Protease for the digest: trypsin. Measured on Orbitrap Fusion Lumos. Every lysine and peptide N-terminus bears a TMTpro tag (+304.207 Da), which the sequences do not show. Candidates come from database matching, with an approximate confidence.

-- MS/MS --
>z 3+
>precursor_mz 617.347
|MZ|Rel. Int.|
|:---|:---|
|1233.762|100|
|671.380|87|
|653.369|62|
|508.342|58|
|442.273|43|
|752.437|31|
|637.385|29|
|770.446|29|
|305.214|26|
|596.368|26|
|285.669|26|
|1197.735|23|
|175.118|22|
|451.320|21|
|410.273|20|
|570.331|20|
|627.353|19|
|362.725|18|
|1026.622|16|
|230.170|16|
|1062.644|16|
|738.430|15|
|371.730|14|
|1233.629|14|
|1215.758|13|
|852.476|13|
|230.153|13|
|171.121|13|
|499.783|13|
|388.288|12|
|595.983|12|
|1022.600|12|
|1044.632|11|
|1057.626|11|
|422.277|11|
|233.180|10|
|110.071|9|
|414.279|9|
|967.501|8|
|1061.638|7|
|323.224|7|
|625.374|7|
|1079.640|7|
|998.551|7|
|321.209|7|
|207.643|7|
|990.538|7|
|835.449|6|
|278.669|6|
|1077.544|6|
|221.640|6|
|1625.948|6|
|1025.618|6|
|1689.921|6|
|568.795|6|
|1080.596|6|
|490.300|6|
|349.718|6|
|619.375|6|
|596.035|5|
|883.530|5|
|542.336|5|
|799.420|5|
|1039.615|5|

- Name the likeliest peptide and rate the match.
  HQTVLDNTEGK (99%)

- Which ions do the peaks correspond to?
    671.380 b3
  653.369 b3-18
  508.342 y2
  442.273 b1
  752.437 b4-18
  637.385 y3
  770.446 b4
  305.214 tag ion
  285.669 b2^2+
  451.320 y1
  570.331 b2
  738.430 y4
  852.476 y5
  499.783 b6^2+
  110.071 imm H
  414.279 a1
  967.501 y6
  998.551 b6
  835.449 y5-17
  221.640 b1^2+
  619.375 y3-18
  883.530 b5
  542.336 a2

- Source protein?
  Serotransferrin (Tf, Q921I1), residues 555 to 565; the same sequence is also encoded elsewhere (other genes: 1).

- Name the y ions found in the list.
  y1, y2, y3, y4, y5 and y6.

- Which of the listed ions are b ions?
  b1, b2, b3, b4, b5 and b6.